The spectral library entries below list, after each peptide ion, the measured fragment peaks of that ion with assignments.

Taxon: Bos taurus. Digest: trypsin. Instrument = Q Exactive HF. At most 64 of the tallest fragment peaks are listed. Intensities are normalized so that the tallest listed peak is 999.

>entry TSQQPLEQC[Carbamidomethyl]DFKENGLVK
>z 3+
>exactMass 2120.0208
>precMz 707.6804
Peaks
146.092,139
147.112,271 "y1"
161.092,194 "a2"
171.076,91 "b2-H2O"
175.119,105
183.149,234 "int PL-CO"
189.087,170 "b2"
201.123,76
211.144,158 "int PL"
215.139,68
216.097,148 "int SQ"
223.107,87
228.134,87
239.113,154
240.097,262
246.181,192 "y2"
255.108,60
257.124,269 "int QQ"
276.064,48 "int C[Carbamidomethyl]D"
285.155,83 "int NGL"
299.135,164 "b3-H2O"
317.145,110 "b3"
327.129,50
334.172,137
340.186,138 "int PLE"
344.156,58 "int SQQ"
351.166,42
354.140,40
357.213,39
416.286,41 "y4"
445.204,113 "b4"
450.220,55
468.244,145 "int QPLE"
530.329,74 "y5"
559.612,70
563.303,75
596.297,45 "y10-H2O²⁺"
633.977,39
639.318,135
659.372,132 "y6"
669.326,54 "y11²⁺"
674.331,47
691.362,53
702.332,42
724.845,84 "y12-H2O²⁺"
733.848,153 "y12²⁺"
743.300,71 "int PLEQC[Carbamidomethyl]D"
787.464,68 "y7"
790.379,74
790.894,130
830.407,88 "y14-NH3²⁺"
838.918,999 "y14²⁺"
847.453,118
894.438,231 "b8-H2O"
934.533,82 "y8"
948.498,137
958.464,47 "y16-NH3²⁺"
1049.559,66 "y9"
1074.492,78
1209.593,148 "y10"
1320.621,41 "y11-NH3"
1337.650,62 "y11"
1431.658,44
1466.689,69 "y12"
Certainty: firm

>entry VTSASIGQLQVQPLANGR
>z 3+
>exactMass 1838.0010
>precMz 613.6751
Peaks
129.102,276
136.076,406
147.113,156
173.128,235 "a2"
183.149,101
186.087,116 "int GQ"
197.128,73
199.180,158
201.123,257 "b2"
207.112,67
215.139,100
227.175,114
228.134,130 "int QV"
242.150,136 "int QL"
249.160,87
270.144,111 "b3-H2O"
277.154,31
282.181,35 "int PLA"
288.155,46 "b3"
299.171,79 "int IGQ"
312.155,32
314.183,112 "y6²⁺"
325.186,44 "int VQP"
338.181,51
341.182,54 "b4-H2O"
346.182,45 "y3"
369.206,49
396.223,36 "int PLAN"
410.203,40
417.219,119 "y4"
424.218,31
427.229,28 "int GQLQ"
428.213,31 "b5-H2O"
475.760,28
482.771,34
523.287,35
530.305,80 "y5"
541.298,53 "b6-H2O"
559.308,38 "b6"
564.328,30
577.274,33
609.345,29
610.331,50 "y6-NH3"
626.331,47
627.356,999 "y6"
648.313,39
670.329,34
726.379,31 "b8-H2O"
738.386,54 "y7-NH3"
744.386,62 "b8"
755.415,199 "y7"
773.418,31
811.374,28
839.402,52
854.484,202 "y8"
886.404,37
888.439,73
938.477,62
949.503,28
966.516,32
982.546,75 "y9"
985.527,31 "b10"
1001.526,92
1095.626,38 "y10"
Certainty: firm

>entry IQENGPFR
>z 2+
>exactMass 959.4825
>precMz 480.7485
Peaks
70.066,47 "Imm-P"
72.081,56
84.081,38
86.097,999 "Imm-L/I"
101.071,42 "Imm-Q"
120.081,21 "Imm-F"
129.102,48
131.118,183
136.075,29
147.113,27
175.119,86 "y1"
187.144,17
201.124,13
208.096,31
213.087,13
214.155,20 "a2"
225.123,71 "b2-NH3"
241.081,15
242.149,116 "b2"
258.108,20 "int QE"
322.186,16 "y2"
371.192,11 "b3"
402.213,15 "y3-NH3"
406.689,18
415.200,137 "y7-H2O²⁺"
419.239,22 "y3"
459.235,13 "y4-NH3"
463.230,14
476.261,55 "y4"
573.280,14 "y5-NH3"
590.303,90 "y5"
701.336,19 "y6-H2O"
719.346,237 "y6"
830.379,42 "y7-NH3"
847.404,54 "y7"
Certainty: firm